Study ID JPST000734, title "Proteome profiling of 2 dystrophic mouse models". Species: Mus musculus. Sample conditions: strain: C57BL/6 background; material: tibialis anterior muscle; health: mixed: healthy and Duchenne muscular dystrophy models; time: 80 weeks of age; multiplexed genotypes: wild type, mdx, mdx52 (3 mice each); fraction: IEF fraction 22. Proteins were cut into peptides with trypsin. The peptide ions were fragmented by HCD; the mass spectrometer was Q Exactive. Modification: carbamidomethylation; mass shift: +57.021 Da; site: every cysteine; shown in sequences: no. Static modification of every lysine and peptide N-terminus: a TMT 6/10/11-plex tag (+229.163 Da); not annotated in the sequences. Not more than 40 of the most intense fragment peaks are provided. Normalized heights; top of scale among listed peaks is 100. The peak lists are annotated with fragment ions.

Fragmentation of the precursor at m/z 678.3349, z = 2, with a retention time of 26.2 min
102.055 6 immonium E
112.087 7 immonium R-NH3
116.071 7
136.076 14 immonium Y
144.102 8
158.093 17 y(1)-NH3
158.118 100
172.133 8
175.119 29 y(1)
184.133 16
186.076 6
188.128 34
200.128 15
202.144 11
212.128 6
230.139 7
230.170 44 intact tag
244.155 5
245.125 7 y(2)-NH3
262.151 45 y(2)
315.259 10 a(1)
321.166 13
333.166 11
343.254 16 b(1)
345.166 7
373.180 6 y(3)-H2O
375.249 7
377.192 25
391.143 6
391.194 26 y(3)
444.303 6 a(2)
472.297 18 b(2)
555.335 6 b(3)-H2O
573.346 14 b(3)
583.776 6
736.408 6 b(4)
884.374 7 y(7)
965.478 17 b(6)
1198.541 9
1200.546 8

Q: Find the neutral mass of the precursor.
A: Multiplying (m/z − 1.00728) by 2 gives a neutral mass of 1354.655 Da.

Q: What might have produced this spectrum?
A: LETYNDESR
Confidence in the match: 99%

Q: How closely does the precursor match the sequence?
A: Against the calculated m/z of 678.3357, the error is -1.1 ppm.

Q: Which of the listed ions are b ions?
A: b1, b2, b3, b4 and b6.

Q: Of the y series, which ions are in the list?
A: y1, y2, y3 and y7.

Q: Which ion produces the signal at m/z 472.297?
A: It is b(2) at m/z 472.297: the first 2 residues (LE), charge 1+.